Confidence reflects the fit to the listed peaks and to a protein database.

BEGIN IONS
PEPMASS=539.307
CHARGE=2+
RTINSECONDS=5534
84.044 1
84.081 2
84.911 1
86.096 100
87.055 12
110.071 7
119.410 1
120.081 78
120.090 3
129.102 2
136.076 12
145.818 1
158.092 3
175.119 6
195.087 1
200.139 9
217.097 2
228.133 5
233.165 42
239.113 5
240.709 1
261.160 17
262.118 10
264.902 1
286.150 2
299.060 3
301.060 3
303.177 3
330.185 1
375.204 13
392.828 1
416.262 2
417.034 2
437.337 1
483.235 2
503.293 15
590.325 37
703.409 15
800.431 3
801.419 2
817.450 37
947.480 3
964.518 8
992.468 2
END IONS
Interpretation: IFNLSSIAGR
Match probability: 0.99
Theoretical neutral mass: 1076.5978 Da
Peak assignments:
175.119 y1+
303.177 y3+
416.262 y4+
503.293 y5+
590.325 y6+
703.409 y7+
817.450 y8+
964.518 y9+
261.160 b2+
375.204 b3+
158.092 y1-NH3+
286.150 y3-NH3+
800.431 y8-NH3+
233.165 a2+
200.139 internal NL-CO
228.133 internal NL
262.118 internal FN
86.096 Imm-L/I
87.055 Imm-N
120.081 Imm-F

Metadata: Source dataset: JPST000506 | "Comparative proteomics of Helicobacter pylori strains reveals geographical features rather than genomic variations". Conditions of this sample: organism: Helicobacter pylori. enzyme=trypsin.